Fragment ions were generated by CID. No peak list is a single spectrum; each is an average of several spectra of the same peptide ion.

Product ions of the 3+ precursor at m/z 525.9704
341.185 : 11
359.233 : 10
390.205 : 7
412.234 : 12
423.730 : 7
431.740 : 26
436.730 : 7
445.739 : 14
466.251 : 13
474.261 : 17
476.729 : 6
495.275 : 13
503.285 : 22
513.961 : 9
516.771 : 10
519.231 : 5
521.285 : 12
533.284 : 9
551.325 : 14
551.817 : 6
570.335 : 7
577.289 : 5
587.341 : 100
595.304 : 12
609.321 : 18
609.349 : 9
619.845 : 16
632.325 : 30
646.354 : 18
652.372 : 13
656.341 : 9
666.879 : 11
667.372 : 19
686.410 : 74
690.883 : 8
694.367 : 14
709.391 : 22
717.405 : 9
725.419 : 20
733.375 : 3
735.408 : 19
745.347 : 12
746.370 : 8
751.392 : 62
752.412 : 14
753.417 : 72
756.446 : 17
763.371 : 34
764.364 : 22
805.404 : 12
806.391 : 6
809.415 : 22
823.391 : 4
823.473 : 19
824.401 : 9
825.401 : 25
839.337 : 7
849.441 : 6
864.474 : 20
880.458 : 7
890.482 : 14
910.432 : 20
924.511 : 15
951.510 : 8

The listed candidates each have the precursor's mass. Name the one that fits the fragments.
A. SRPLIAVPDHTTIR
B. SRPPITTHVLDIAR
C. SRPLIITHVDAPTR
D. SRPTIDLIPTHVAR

B, sequence SRPPITTHVLDIAR. Count the b and y ions that match: 2 for A, 16 for B, 2 for C and 2 for D.

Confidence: 99%
Fragment matches:
- y5, 587.341
- y6, 686.410
- b7, 753.417
- a7, 725.419
- b7-H2O, 735.408
- y7, 823.473
- b11²⁺, 609.321
- y4, 474.261
- y8, 924.511
- b8²⁺, 445.739
- b5, 551.325
- b8, 890.482
- b6, 652.372
- b9²⁺, 495.275
- y7²⁺, 412.234
- b3, 341.185
- y12²⁺, 666.879
- y3, 359.233
- y11-H2O²⁺, 609.349
- b8-H2O²⁺, 436.730
- y5-NH3, 570.335
- b10²⁺, 551.817